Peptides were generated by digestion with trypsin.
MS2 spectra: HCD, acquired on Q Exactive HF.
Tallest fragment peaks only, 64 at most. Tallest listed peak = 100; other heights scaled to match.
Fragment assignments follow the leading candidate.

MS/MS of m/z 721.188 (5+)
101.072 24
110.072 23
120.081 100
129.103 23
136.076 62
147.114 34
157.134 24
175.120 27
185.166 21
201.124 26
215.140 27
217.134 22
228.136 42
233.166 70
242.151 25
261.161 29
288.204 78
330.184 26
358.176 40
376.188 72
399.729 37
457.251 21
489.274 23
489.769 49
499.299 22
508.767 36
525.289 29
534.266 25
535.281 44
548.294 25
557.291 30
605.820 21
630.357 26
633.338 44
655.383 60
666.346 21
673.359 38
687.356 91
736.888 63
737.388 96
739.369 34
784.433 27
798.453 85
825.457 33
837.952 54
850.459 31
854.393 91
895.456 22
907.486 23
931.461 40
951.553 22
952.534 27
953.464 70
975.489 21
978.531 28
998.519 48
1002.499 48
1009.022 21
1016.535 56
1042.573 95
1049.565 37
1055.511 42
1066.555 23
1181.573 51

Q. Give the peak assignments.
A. 175.120 -> y1; 288.204 -> y2; 630.357 -> y5; 798.453 -> y7; 399.729 -> y7++; 1042.573 -> y9; 837.952 -> y15++; 895.456 -> y16++; 1009.022 -> y18++; 215.140 -> b2; 330.184 -> b6++; 1016.535 -> b10; 508.767 -> b10++; 557.291 -> b11++; 605.820 -> b12++; 687.356 -> b13++; 736.888 -> b14++; 850.459 -> b16++; 998.519 -> b10-H2O; 548.294 -> b11-H2O++; 784.433 -> b15-H2O++; 228.136 -> int(IN); 358.176 -> int(PPY); 534.266 -> int(PAVHE); 633.338 -> int(PAVHEV); 101.072 -> Q immonium; 110.072 -> H immonium; 120.081 -> F immonium; 136.076 -> Y immonium; 737.388 -> b14++ isotope

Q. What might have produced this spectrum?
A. LTGHLHAQGTPPYVINLDPAVHEVPFPANIDIR
Probability correct: 0.99
Apparently also in the isolation window: LFDLVDGFAESTK [z=2] - 147.114 -> y1; 261.161 -> b2; 376.188 -> b3; 489.274 -> b4; 739.369 -> y7; 854.393 -> y8; 953.464 -> y9; 1181.573 -> y11